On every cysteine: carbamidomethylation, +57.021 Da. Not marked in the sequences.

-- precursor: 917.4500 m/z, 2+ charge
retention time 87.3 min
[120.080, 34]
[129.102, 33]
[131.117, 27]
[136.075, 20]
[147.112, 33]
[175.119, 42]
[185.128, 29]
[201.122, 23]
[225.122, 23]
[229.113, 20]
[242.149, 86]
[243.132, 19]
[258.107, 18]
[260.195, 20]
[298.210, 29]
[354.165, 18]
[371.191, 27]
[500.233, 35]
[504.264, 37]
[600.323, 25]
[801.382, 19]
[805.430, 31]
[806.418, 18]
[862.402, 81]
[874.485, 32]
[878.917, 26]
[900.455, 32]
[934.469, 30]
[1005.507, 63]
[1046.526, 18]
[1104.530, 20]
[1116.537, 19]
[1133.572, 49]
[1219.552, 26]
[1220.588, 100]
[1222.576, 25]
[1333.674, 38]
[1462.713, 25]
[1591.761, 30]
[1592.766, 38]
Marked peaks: 147.112: y1; 260.195: y2; 504.264: y4; 805.430: y7; 934.469: y8; 1005.507: y9; 1133.572: y10; 1220.588: y11; 1333.674: y12; 1462.713: y13; 1591.761: y14; 242.149: b2; 371.191: b3; 500.233: b4; 129.102: y1-H2O; 600.323: y5-NH3; 1116.537: y10-NH3; 225.122: b2-NH3; 354.165: b3-NH3; 201.122: internal LS; 243.132: internal EL; 258.107: internal QE; 1592.766: y14 M+1
Call: LQEELSQAESTIDELK with an M+1 precursor
Estimated confidence: fairly high
Theoretical neutral mass: 1831.9051 Da
Protein: Dynactin subunit 1 (DCTN1, Q14203)
Protein's organism: Homo sapiens
Precursor neutral mass: 1832.885 Da (M+1 peak)

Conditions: The sample was prepared from Homo sapiens. Sample conditions: run type: fraction series; strain: HEK293; material: cells; dose: 1 mg peptide; fraction: 01. Digestion: trypsin. Fragmentation used: HCD.